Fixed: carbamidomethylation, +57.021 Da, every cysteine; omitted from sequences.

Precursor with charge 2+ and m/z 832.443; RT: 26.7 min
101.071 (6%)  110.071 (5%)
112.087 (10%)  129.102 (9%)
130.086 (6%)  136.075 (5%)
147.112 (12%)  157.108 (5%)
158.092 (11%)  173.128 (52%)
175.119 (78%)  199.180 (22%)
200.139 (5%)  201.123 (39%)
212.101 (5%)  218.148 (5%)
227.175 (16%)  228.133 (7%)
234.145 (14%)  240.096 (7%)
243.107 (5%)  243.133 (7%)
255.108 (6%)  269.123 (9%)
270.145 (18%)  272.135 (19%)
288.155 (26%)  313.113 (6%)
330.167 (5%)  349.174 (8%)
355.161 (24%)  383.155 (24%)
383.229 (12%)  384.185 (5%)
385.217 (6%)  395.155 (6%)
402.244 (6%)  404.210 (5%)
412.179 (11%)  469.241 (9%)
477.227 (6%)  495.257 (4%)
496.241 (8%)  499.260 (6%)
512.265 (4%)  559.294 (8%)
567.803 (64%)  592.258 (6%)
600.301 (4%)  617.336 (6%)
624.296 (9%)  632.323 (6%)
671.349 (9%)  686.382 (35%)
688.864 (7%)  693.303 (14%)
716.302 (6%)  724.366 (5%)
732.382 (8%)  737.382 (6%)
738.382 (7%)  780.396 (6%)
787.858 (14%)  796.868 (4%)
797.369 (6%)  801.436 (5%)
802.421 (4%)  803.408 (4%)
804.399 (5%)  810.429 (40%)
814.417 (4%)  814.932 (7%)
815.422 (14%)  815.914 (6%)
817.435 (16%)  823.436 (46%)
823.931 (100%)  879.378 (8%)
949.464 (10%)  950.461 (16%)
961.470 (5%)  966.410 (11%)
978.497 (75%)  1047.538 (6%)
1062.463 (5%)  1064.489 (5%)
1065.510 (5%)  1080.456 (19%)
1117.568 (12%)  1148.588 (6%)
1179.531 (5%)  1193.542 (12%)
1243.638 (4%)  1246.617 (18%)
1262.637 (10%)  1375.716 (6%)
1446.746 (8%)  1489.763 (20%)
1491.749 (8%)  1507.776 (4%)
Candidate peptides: {"SLSIERPTYTNLNR": 0.99}
Monoisotopic mass: 1662.8689 Da; Backbone bonds with an ion: 11 of 13; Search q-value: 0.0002; Protein: Tubulin alpha-2 chain (TUBA2, B9DGT7); Protein positions: 216-229; Protein's organism: Arabidopsis thaliana
Peak identities: y1 at 175.119; y3 at 402.244; y5 at 617.336; y6 at 780.396; y8 at 978.497; y9++ at 567.803; y10++ at 632.323; y11++ at 688.864; y12++ at 732.382; b2 at 201.123; b3 at 288.155; b6 at 686.382; b9 at 1047.538; b10 at 1148.588; b11 at 1262.637; b12 at 1375.716; b13 at 1489.763; y1-H2O at 157.108; y1-NH3 at 158.092; y2-NH3 at 272.135; y3-NH3 at 385.217; y4-NH3 at 499.260; y8-NH3 at 961.470; y9-NH3 at 1117.568; y9-NH3++ at 559.294; y10-NH3 at 1246.617; b3-H2O at 270.145; b4-H2O at 383.229; b5-H2O at 512.265; a2 at 173.128; precursor-H2O++ at 823.436; precursor-NH3++ at 823.931; internal NL-CO at 200.139; internal NL at 228.133; internal IE at 243.133; internal SIE at 330.167; R-NH3 immonium at 112.087; Y immonium at 136.075
Likely interfering peptide: LLEQDNPDLGYDAAK (2+), giving y1 at 147.112; y2 at 218.148; b2 at 227.175; y4 at 404.210; y6 at 624.296; y7 at 737.382; y9 at 949.464

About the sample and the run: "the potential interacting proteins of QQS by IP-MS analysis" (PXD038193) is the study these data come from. The sample is from Arabidopsis thaliana. Sample details: material: anthers; time: flower stage 12-15; genotype: wild type; extract: anti-FLAG immunoprecipitation. Proteins were proteolysed with trypsin. Measured on LTQ (HCD).